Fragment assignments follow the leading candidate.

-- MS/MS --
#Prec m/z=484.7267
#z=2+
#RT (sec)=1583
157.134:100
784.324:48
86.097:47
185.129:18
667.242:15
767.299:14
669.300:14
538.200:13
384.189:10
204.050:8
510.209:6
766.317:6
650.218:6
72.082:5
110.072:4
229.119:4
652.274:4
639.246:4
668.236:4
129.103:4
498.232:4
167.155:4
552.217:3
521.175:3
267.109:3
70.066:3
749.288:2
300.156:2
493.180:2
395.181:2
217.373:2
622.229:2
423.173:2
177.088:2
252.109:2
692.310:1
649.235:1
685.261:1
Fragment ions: y3 384.19 | y4 498.23 | y6 669.30 | y7 784.32 | b2 185.13 | b3 300.16 | y2-18 229.12 | y6-17 652.27 | y7-18 766.32 | y7-17 767.30 | a2 157.13 | internal NH 252.11 | internal HE 267.11 | internal GNNH 423.17 | immonium V 72.08 | immonium L/I 86.10 | immonium H 110.07
Leading candidate: AIDGNNHEV (prob. 0.99)
Elemental formula: C39H61N13O16 | Precursor error: +3.0 ppm | Cleavages seen: 4 of 8 | Taxon: Homo sapiens | Neutral mass: 967.439 Da | Order not fixed by the main ion series: A1-I2, G4-N5, H7-V9

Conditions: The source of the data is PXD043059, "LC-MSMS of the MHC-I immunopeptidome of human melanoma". The sample was taken from Homo sapiens. Sample conditions: extract: MHC class I immunoprecipitated peptides. These peptides were analyzed without prior protease digestion. The peptides were measured on orbitrap.